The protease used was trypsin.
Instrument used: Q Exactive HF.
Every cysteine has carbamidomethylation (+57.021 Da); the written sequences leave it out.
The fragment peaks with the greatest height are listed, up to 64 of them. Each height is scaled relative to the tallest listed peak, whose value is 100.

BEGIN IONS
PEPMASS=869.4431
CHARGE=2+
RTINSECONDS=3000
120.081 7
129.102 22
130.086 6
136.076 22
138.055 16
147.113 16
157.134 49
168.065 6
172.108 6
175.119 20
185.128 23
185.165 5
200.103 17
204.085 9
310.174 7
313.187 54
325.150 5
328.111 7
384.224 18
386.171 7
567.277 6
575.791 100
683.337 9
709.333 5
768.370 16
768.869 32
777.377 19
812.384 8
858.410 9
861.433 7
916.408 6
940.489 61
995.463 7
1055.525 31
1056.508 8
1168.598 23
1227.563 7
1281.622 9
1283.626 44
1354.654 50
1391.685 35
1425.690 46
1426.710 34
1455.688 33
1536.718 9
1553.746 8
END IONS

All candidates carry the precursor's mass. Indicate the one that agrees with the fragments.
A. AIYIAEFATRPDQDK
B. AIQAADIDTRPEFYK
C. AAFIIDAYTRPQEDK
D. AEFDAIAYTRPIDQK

B
The b and y ion matches total 4 for A, 14 for B, 1 for C and 1 for D.

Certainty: 99%
Fragment matches:
147.113 → y1
310.174 → y2
683.337 → y5
940.489 → y7
1055.525 → y8
1168.598 → y9
1283.626 → y10
1354.654 → y11
1425.690 → y12
1553.746 → y13
777.377 → y13++
185.128 → b2
313.187 → b3
384.224 → b4
129.102 → y1-H2O
130.086 → y1-NH3
575.791 → y9-H2O++
1536.718 → y13-NH3
768.370 → y13-H2O++
768.869 → y13-NH3++
157.134 → a2
172.108 → QA-CO internal
200.103 → QA internal
120.081 → imm F
136.076 → imm Y